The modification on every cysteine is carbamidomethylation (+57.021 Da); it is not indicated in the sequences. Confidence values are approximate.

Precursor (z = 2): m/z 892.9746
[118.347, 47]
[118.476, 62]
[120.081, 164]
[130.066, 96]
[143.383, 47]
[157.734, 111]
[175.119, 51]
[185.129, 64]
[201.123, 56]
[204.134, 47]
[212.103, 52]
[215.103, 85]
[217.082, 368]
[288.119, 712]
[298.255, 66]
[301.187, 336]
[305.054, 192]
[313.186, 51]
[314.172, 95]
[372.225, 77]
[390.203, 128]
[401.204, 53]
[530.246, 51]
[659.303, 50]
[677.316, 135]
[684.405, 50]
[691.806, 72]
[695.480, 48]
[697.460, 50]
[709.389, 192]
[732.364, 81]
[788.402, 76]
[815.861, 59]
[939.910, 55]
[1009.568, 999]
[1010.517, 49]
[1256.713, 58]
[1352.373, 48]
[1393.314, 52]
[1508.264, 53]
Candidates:
* SEALEFVPIDSPKAPGK | almost certain
Formula: C81H129N19O26; Explained intensity: 66%; From protein: Lysine-rich nucleolar protein 1 (Knop1, Q9Z2Q2); Residues: 251-267; Observed mass: 1783.935 Da
Assigned peaks:
m/z 120.08: imm. F
m/z 185.13: internal AL
m/z 204.13: y2
m/z 217.08: b2
m/z 288.12: b3
m/z 301.19: y3
m/z 313.19: internal SPK
m/z 314.17: internal EAL
m/z 372.23: y4
m/z 390.20: internal LEF
m/z 401.20: b4
m/z 530.25: b5
m/z 659.30: b6-18
m/z 677.32: b6
m/z 684.41: y7
m/z 1009.57: y10

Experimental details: Material from Mus musculus was analysed. For digestion, trypsin was used. MS used: Q Exactive HF. Processing: isotope clusters collapsed and converted to charge 1; other peaks left as measured.